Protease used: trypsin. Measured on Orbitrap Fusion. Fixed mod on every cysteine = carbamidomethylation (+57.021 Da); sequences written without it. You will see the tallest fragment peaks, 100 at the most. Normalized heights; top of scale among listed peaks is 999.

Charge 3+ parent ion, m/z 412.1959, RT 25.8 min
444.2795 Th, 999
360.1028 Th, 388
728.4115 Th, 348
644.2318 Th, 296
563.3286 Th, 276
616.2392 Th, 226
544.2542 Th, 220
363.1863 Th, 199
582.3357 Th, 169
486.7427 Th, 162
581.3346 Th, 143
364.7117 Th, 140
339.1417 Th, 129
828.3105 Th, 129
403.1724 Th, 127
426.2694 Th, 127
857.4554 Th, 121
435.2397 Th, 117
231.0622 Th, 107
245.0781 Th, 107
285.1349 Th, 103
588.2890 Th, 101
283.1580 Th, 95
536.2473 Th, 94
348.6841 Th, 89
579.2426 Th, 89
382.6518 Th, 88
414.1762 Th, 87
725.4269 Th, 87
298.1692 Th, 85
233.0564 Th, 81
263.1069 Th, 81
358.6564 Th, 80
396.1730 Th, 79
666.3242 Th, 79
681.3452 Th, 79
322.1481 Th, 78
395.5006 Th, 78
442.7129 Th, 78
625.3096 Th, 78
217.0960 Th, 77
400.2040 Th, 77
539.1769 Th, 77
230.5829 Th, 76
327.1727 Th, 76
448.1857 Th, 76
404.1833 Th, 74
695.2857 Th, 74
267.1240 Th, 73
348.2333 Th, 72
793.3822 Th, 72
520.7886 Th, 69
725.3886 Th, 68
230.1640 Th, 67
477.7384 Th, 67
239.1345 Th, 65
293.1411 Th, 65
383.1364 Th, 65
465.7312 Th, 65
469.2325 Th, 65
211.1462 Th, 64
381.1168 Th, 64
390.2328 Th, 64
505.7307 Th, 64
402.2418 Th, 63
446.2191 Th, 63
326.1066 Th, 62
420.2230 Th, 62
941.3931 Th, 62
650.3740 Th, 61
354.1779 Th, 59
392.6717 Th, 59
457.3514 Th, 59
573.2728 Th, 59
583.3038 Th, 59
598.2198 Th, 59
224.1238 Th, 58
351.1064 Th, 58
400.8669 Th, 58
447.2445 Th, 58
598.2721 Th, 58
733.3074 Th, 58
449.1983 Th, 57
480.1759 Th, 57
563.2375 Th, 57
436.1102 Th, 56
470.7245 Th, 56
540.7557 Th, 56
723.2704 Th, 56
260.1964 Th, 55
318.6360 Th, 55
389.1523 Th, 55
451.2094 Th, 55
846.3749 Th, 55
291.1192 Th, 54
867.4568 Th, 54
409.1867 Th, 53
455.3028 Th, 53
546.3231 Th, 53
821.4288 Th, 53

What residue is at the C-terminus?
Lysine, K.

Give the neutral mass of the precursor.
Neutral mass = 3 × (m/z − 1.00728) = 1233.566 Da.

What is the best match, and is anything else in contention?
FDDEFHPSLK (confidence 99%)

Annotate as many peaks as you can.
260.1964 = y2, 263.1069 = b2, 322.1481 = int(HPS), 360.1028 = int(DDE), 364.7117 = y6^2, 414.1762 = int(EFH), 420.2230 = y7-H2O^2, 426.2694 = y4-H2O, 444.2795 = y4, 477.7384 = y8-H2O^2, 486.7427 = y8^2, 544.2542 = y9^2, 563.3286 = y5-H2O, 581.3346 = y5, 728.4115 = y6, 857.4554 = y7

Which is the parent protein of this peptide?
Peptidyl-prolyl cis-trans isomerase (EJB19_12090, A0AA94JN31, Flavobacterium columnare), residues 83 to 92; the same sequence is also encoded elsewhere (other genes: 5).